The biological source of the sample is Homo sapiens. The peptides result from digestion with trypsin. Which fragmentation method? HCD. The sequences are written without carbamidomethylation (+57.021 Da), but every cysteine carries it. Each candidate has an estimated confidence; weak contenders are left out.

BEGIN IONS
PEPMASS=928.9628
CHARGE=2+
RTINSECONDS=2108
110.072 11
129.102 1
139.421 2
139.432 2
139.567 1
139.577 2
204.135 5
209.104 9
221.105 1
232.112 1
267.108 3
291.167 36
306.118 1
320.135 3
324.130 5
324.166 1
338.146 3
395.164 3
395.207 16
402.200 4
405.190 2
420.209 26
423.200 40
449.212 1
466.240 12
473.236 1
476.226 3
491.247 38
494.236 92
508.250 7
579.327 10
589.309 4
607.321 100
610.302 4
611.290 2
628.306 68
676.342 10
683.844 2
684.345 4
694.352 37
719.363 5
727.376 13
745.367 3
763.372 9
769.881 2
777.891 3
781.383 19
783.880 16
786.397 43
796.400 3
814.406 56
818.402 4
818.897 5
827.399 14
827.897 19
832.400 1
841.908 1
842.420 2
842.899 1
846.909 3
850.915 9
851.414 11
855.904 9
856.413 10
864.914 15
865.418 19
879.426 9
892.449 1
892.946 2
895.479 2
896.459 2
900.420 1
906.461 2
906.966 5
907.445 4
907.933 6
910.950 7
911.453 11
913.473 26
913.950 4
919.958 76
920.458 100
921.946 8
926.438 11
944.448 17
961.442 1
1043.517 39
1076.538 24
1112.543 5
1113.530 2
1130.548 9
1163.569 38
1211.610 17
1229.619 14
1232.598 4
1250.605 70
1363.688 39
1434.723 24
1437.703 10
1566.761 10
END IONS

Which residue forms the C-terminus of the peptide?
K (lysine).

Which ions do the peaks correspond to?
204.14: y2+; 291.17: y3+; 420.21: y4+; 491.25: y5+; 628.31: y6+; 727.38: y7+; 814.41: y8+; 913.47: y9+; 1076.54: y10+; 1163.57: y11+; 1250.61: y12+; 1363.69: y13+; 1434.72: y14+; 786.40: y15++; 850.92: y16++; 879.43: y17++; 423.20: b4+; 494.24: b5+; 607.32: b6+; 694.35: b7+; 781.38: b8+; 944.45: b9+; 1043.52: b10+; 1130.55: b11+; 1229.62: b12+; 683.84: b13++; 1437.70: b14+; 719.36: b14++; 1566.76: b15+; 783.88: b15++; 827.40: b16++; 855.90: b17++; 402.20: y4-H2O+; 473.24: y5-H2O+; 796.40: y8-H2O+; 1232.60: y12-H2O+; 841.91: y16-H2O++; 405.19: b4-H2O+; 476.23: b5-H2O+; 589.31: b6-H2O+; 676.34: b7-H2O+; 763.37: b8-H2O+; 926.44: b9-H2O+; 1112.54: b11-H2O+; 1211.61: b12-H2O+; 846.91: b17-H2O++; 129.10: a2+; 395.21: a4+; 466.24: a5+; 579.33: a6+; 919.96: precursor-H2O++; 209.10: internal HA; 267.11: internal EH; 306.12: internal GEH-H2O; 320.14: internal EHA-H2O; 324.13: internal GEH; 324.17: internal SVH; 338.15: internal EHA; 110.07: imm(H); 827.90: b16++ isotope; 851.41: y16++ isotope; 856.41: b17++ isotope; 920.46: precursor-H2O++ isotope

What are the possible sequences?
VGEHALSSYVSVHAESGK (0.99)

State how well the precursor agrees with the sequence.
Calculated m/z: 928.9605; error: +2.5 ppm.